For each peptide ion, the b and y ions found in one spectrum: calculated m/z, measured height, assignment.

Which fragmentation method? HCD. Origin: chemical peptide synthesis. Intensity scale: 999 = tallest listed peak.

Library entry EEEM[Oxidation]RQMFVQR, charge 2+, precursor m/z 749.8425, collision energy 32
```text
1324.566 90 b10
1196.507 100 b9
1097.439 104 b8
950.371 74 b7
808.413 176 y6
685.321 318 y10++
680.355 150 y5
620.800 323 y9++
598.757 26 b9++
556.279 602 y8++
549.314 304 y4
549.223 33 b8++
482.761 68 y7++
402.246 197 y3
388.135 121 b3
303.178 276 y2
259.092 194 b2
175.119 999 y1
```

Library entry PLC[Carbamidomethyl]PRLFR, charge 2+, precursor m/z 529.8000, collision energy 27
```text
884.481 540 b7
848.456 95 y6
688.425 253 y5
624.329 83 b5
481.274 168 y7++
442.744 51 b7++
435.271 87 y3
424.732 221 y6++
371.175 393 b3
344.716 143 y5++
322.187 64 y2
211.144 385 b2
175.119 999 y1
```

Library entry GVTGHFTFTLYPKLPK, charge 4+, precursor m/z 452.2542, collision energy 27
```text
959.592 40 y8
858.545 69 y7
774.932 12 y13++
745.461 242 y6
677.892 118 y11++
604.358 281 y10++
582.397 795 y5
553.968 21 b15+++
553.834 70 y9++
550.640 999 y14+++
516.957 145 y13+++
497.950 245 y12+++
485.345 28 y4
480.300 62 y8++
429.776 15 y7++
373.234 114 y6++
357.250 69 y3
315.166 12 b4
291.702 168 y5++
258.145 17 b3
249.158 31 y6+++
244.166 181 y2
157.097 202 b2
147.113 126 y1
```

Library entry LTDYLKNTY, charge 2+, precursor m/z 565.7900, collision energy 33
```text
1017.489 398 y8
949.499 148 b8
916.441 606 y7
848.451 75 b7
801.414 378 y6
638.351 531 y5
606.313 57 b5
525.267 999 y4
493.229 341 b4
397.172 98 y3
330.166 345 b3
283.129 176 y2
215.139 735 b2
182.081 737 y1
```

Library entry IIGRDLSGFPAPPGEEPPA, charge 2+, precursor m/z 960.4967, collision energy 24
```text
1733.886 1 b17
1693.818 3 y17
1636.833 320 b16
1507.790 50 b15
1378.748 8 b14
1321.726 2 b13
1252.584 10 y13
1224.674 35 b12
1165.552 19 y12
1127.621 483 b11
1108.531 17 y11
1056.584 15 b10
961.463 213 y10
959.531 301 b9
915.973 13 b18++
903.955 2 y18++
867.446 41 b17++
864.410 16 y9
847.413 15 y17++
818.920 37 b16++
812.462 29 b8
793.373 637 y8
755.441 42 b7
754.399 9 b15++
696.320 51 y7
689.878 2 b14++
668.409 36 b6
661.367 3 b13++
612.840 6 b12++
599.267 2 y6
564.314 5 b11++
555.325 8 b5
542.246 2 y5
480.269 2 b9++
440.298 9 b4
413.203 38 y4
284.160 999 y3
227.175 5 b2
187.108 130 y2
```

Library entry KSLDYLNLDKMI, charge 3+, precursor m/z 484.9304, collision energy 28
```text
1062.547 59 b9
834.436 135 b7
733.391 279 y6
720.393 242 b6
661.345 38 b11++
619.348 182 y5
607.309 999 b5
506.264 251 y4
444.245 228 b4
391.237 129 y3
367.199 39 y6++
329.218 44 b3
310.178 42 y5++
263.142 59 y2
216.134 20 b2
132.102 245 y1
```

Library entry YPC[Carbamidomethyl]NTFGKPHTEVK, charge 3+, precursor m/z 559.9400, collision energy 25
```text
968.429 100 b8
840.334 97 b7
783.313 105 b6
766.354 267 b13++
757.875 999 y13++
716.819 688 b12++
710.383 401 y6
709.348 840 y12++
636.245 69 b5
629.333 176 y11++
613.330 49 y5
601.774 39 b10++
572.311 71 y10++
521.788 44 y9++
476.271 31 y4
448.253 53 y8++
421.154 72 b3
375.224 29 y3
355.695 398 y6++
261.123 158 b2
246.181 573 y2
147.113 137 y1
```

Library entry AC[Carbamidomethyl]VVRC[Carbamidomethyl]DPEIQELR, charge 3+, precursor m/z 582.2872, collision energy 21
```text
1200.550 26 b10
1087.466 154 b9
884.484 219 y7
861.371 240 b7
837.409 43 y13++
787.431 65 y6
757.393 999 y12++
729.329 40 b12++
707.859 479 y11++
664.808 58 b11++
658.388 215 y5
600.779 132 b10++
586.313 19 b5
580.274 10 y9++
545.304 381 y4
544.237 406 b9++
479.715 89 b8++
442.745 342 y7++
431.189 279 b7++
430.212 26 b4
417.246 111 y3
373.675 6 b6++
331.143 107 b3
329.698 117 y5++
293.660 8 b5++
288.203 51 y2
273.156 29 y4++
232.075 347 b2
175.119 20 y1
```

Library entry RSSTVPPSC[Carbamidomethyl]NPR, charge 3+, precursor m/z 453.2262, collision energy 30
```text
827.383 175 y7
730.330 710 y6
633.277 146 y5
546.245 55 y4
531.289 842 b5
432.220 328 b4
414.195 999 y7++
386.215 20 y3
365.669 252 y6++
314.674 11 b6++
272.172 43 y2
175.119 20 y1
```

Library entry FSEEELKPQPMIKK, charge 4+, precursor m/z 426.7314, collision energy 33
```text
969.591 60 y8
841.496 999 y7
670.884 421 y11++
616.385 801 y5
606.363 109 y10++
541.841 95 y9++
519.332 153 y4
493.193 44 b4
485.299 373 y8++
421.252 251 y7++
388.292 316 y3
308.696 182 y5++
275.208 397 y2
235.108 138 b2
147.113 751 y1
```

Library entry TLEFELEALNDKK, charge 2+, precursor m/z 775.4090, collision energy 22
```text
1403.705 40 b12
1335.679 349 y11
1275.610 147 b11
1206.636 410 y10
1059.568 310 y9
1046.540 137 b9
933.456 143 b8
930.525 367 y8
862.419 112 b7
817.441 445 y7
733.377 115 b6
724.885 135 y12++
688.399 296 y6
668.343 999 y11++
620.293 163 b5
617.362 144 y5
603.822 261 y10++
504.278 212 y4
491.250 105 b4
390.235 52 y3
344.182 402 b3
275.208 428 y2
215.139 594 b2
147.113 162 y1
```

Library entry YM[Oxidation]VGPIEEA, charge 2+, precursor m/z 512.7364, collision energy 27
```text
935.418 141 b8
806.375 956 b7
677.333 999 b6
564.249 207 b5
467.196 437 b4
410.174 131 b3
311.106 309 b2
219.098 368 y2
```

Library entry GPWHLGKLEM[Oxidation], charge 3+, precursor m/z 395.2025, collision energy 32
```text
843.439 208 y7
706.380 716 y6
648.325 38 b6
593.296 900 y5
591.304 118 b5
563.789 38 y9++
536.275 124 y4
515.263 241 y8++
478.220 126 b4
422.223 897 y7++
408.180 110 y3
388.714 29 b7++
341.161 41 b3
297.152 111 y5++
296.156 335 b5++
295.096 124 y2
239.614 64 b4++
166.053 999 y1
155.081 410 b2
```